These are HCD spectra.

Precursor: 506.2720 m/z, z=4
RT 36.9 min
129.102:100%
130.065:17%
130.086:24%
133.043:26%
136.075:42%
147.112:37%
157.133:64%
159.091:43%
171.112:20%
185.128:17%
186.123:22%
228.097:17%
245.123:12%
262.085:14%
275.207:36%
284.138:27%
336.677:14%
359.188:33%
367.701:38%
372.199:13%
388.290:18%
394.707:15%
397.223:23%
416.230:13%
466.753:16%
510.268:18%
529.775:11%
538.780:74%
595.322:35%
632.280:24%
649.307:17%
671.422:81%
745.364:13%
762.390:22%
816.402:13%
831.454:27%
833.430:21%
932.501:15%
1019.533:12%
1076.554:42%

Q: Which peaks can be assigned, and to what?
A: 147.112 -> y1 +K | 275.207 -> y2 +K | 388.290 -> y3 +L | 671.422 -> y5 +PW | 831.454 -> y6 +C(+57.02) | 416.230 -> y6(2+) | 932.501 -> y7 +T | 466.753 -> y7(2+) | 1019.533 -> y8 +S | 510.268 -> y8(2+) | 1076.554 -> y9 +G | 538.780 -> y9(2+) | 595.322 -> y10(2+) +I | 186.123 -> b2 +GK | 372.199 -> b3 +W | 649.307 -> b5 +YN | 762.390 -> b6 +L | 833.430 -> b7 +A | 129.102 -> y1-18 | 130.086 -> y1-17 | 529.775 -> y9-18(2+) | 632.280 -> b5-17 | 745.364 -> b6-17 | 816.402 -> b7-17 | 157.133 -> int(LA-28) | 171.112 -> int(IG) | 185.128 -> int(LA) | 262.085 -> int(TC(+57.02)) | 284.138 -> int(PW) | 397.223 -> int(PWL) | 133.043 -> Imm-C(cam) | 136.075 -> Imm-Y | 159.091 -> Imm-W

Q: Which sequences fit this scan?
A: GKWYNLAIGSTC(+57.02)PWLKK
Estimated confidence: very strong, 99%
Runners-up: none

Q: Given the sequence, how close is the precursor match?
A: Compared with the calculated m/z (506.2712), the error amounts to +1.6 ppm.

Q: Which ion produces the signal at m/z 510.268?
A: The annotation at m/z 510.268 is y8(2+), which stands for the last 8 residues (STCPWLKK), charge 2+.

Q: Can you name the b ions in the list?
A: b2, b3, b5, b6 and b7.

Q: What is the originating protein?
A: Protein AMBP (AMBP, P02760), residues 42 to 58.